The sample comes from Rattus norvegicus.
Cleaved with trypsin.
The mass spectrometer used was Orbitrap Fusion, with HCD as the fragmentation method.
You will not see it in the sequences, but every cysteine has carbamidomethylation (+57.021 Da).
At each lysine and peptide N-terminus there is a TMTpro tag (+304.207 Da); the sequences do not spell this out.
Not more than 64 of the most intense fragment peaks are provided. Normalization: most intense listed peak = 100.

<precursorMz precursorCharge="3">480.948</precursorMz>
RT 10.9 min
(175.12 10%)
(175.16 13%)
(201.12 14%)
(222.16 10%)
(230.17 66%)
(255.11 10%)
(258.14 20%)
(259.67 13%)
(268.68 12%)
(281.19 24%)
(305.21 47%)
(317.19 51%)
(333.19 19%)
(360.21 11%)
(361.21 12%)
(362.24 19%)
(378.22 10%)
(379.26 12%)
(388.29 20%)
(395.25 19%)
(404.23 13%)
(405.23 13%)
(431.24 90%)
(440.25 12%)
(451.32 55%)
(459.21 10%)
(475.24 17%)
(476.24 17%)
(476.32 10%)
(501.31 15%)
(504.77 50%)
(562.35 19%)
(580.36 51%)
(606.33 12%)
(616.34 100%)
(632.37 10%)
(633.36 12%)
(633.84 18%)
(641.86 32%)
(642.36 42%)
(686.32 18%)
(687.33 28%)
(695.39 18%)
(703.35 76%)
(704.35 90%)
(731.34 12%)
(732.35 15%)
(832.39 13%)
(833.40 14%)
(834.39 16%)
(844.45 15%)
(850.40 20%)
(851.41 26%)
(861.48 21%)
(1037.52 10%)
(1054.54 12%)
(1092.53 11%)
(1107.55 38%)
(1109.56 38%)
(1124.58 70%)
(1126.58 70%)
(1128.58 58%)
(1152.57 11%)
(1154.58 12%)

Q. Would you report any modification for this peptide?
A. Negative.

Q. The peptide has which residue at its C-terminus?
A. Lysine (K).

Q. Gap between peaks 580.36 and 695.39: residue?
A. A difference of 115.03 is observed; it matches aspartate (D), residue mass 115.03.

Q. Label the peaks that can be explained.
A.
* 451.32 = y1 +K
* 580.36 = y2 +E
* 695.39 = y3 +D
* 362.24 = b1 +G
* 259.67 = b2++ +R
* 633.36 = b3 +D
* 317.19 = b3++
* 861.48 = b5 +LD
* 431.24 = b5++
* 562.35 = y2-H2O
* 501.31 = b2-NH3
* 616.34 = b3-NH3
* 844.45 = b5-NH3
* 305.21 = intact tag

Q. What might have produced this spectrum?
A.
* GRDLDEK, 0.99